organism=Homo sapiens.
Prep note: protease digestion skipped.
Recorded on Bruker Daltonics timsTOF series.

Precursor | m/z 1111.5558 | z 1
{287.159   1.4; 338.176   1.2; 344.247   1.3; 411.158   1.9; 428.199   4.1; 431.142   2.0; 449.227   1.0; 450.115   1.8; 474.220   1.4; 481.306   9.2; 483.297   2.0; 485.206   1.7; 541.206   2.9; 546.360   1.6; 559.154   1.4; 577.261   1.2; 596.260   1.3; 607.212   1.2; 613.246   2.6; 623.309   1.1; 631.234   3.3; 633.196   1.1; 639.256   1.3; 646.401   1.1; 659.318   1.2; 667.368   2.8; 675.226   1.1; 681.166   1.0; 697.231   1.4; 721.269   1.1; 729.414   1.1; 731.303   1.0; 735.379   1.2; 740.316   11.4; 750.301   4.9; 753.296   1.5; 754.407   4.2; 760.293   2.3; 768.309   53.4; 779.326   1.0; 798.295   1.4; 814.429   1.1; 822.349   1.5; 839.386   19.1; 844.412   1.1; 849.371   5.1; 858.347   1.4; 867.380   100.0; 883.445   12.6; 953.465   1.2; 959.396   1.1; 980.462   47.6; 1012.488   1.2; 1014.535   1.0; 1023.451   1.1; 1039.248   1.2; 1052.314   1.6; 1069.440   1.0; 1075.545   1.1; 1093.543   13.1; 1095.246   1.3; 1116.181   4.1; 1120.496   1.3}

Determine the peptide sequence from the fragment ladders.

Precursor m/z = 1111.5558, charge = 1+, neutral mass = 1110.549 Da.

From a start of water plus a proton (19.018), the y ions read from the C-terminal end:
y? 344.247: +325.229 = residues not identified by this step
y? 481.306: +137.059 = H
y? 667.368: +186.062 = possibly W, or A + D, or E + G (order not shown)
y? 754.407: +87.039 = S
y? 883.445: +129.038 = E
y? 1012.488: +129.043 = E
Last y ion to whole peptide (MH+): 99.07 = V

b ions, from the N-terminus, starting at a proton (1.007):
b? 768.309: +767.302 = residues not identified by this step
b? 867.380: +99.071 = V
b? 980.462: +113.082 = L/I
From the final b ion to the full peptide (MH+, water subtracted): 113.08 = L/I

Result: VEES(186.062 Da)HVLL, incomplete where a mass is shown. Read L as L or I.

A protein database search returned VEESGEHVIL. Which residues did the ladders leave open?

186.062 = GE (calculated 186.064)
The whole peptide comes to 1110.556 Da, against 1110.549 measured.

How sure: very strong
Matched peaks: 344.247 -> y3 | 411.158 -> internal SGEH | 481.306 -> y4 | 613.246 -> b6-H2O | 631.234 -> b6 | 667.368 -> y6 | 740.316 -> a7 | 750.301 -> b7-H2O | 754.407 -> y7 | 768.309 -> b7 | 839.386 -> a8 | 849.371 -> b8-H2O | 867.380 -> b8 | 883.445 -> y8 | 980.462 -> b9 | 1012.488 -> y9 | 1093.543 -> p-H2O